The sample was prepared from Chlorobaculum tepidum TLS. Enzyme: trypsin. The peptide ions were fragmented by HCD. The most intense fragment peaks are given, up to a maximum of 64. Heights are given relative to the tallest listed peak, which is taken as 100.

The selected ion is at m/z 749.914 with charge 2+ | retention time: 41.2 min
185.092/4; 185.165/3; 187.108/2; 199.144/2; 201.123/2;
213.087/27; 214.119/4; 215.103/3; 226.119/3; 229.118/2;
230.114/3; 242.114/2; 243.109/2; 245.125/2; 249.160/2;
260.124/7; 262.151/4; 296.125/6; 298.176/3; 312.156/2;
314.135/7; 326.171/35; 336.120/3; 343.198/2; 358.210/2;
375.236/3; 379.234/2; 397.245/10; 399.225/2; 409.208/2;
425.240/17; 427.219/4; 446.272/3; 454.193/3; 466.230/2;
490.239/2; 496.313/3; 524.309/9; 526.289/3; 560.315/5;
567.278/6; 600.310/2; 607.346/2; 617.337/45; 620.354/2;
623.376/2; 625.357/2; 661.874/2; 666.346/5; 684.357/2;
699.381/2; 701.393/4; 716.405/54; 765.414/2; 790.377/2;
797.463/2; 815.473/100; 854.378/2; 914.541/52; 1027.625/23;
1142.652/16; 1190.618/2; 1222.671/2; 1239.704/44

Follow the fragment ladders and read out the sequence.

Precursor m/z 749.914, charge 2+, neutral mass 1497.813 Da.

y ladder, starting at 19.018 for water plus a proton, read from the C-terminus:
y2 262.151: +243.133 = possibly D + K, or R + S
y3 375.236: +113.085 = L/I
y4 446.272: +71.036 = A
y5 560.315: +114.043 = N
y6 617.337: +57.022 = G
y7 716.405: +99.068 = V
y8 815.473: +99.068 = V
y9 914.541: +99.068 = V
y10 1027.625: +113.084 = L/I
y11 1142.652: +115.027 = D
y12 1239.704: +97.052 = P
Intact peptide (MH+) less the final y ion: 259.12 = possibly C + R, or K + M, or M + Q

Series: b; read from: N-terminus; start: a proton (1.007):
b? 260.124: +259.117 = possibly C + R, or K + M, or M + Q
b? 684.357: +424.233 = a gap, left open

The steps fix [gap 259.117]PDLVVVGNAL[gap 243.133], where a mass stands for residues that they leave open. I and L are not distinguished.

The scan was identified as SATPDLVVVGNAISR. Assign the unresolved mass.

SAT weighs 259.117, for the gap of 259.117.
SR weighs 243.133, for the gap of 243.133.
Total: 1497.815 Da calculated, 1497.813 Da from the precursor.

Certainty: 0.99
Peak labels: 815.47 -> y(8), 716.41 -> y(7), 914.54 -> y(9), 617.34 -> y(6), 1239.70 -> y(12), 326.17 -> internal-PDL, 213.09 -> internal-PD, 1027.63 -> y(10), 425.24 -> internal-PDLV, 1142.65 -> y(11), 524.31 -> internal-PDLVV, 260.12 -> b(3), 314.14 -> internal-TPD, 567.28 -> b(6)-H2O, 296.13 -> internal-TPD-H2O, 666.35 -> b(7)-H2O, 560.32 -> y(5), 262.15 -> y(2), 185.09 -> internal-PD-CO, 427.22 -> internal-TPDL, 446.27 -> y(4), 375.24 -> y(3), 454.19 -> b(5)-H2O, 684.36 -> b(7), 661.87 -> y(13)-H2O 2+, 623.38 -> internal-PDLVVV, 620.35 -> y(12) 2+, 1222.67 -> y(12)-NH3, 765.41 -> b(8)-H2O, 243.11 -> internal-GNA, 699.38 -> y(7)-NH3, 600.31 -> y(6)-NH3, 229.12 -> internal-DL, 201.12 -> internal-IS, 242.11 -> b(3)-H2O, 797.46 -> y(8)-H2O, 245.13 -> y(2)-NH3, 199.14 -> internal-VV, 358.21 -> y(3)-NH3